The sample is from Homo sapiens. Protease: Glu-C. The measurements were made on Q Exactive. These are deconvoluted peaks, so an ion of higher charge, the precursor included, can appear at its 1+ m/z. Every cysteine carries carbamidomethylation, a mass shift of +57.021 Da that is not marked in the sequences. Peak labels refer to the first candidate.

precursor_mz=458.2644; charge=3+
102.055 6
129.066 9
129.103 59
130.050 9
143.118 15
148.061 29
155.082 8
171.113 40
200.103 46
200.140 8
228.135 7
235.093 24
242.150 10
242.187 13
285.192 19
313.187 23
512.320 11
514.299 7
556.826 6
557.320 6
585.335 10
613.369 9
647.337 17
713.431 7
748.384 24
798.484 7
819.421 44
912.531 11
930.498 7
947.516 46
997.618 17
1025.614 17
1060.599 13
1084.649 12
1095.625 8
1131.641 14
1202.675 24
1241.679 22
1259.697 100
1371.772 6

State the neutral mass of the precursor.
Evaluating 3 × (m/z − 1.00728) gives 1371.771 Da.

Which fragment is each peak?
y1 148.061, y2 235.093, y6 647.337, y7 748.384, y8 819.421, y9 947.516, y10 1060.599, y11 1131.641, y12 1202.675, y13 1259.697, b2 171.113, b3 242.150, b4 313.187, b11 1025.614, b13++ 613.369, y1-H2O 130.050, y9-NH3 930.498, y11-H2O++ 557.320, y13-H2O 1241.679, a2 143.118, a4 285.192, a11 997.618, int(GA) 129.066, int(GAA) 200.103, int(KA) 200.140, int(NL) 228.135, int(LK) 242.187, Imm-E 102.055

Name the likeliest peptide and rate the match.
LGAALKATGKNLSE, 99%

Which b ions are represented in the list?
b2, b3, b4, b11 and b13.

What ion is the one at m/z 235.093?
m/z 235.093 is due to y2, that is, the last 2 residues (SE), charge 1+.

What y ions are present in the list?
y1, y2, y6, y7, y8, y9, y10, y11, y12 and y13.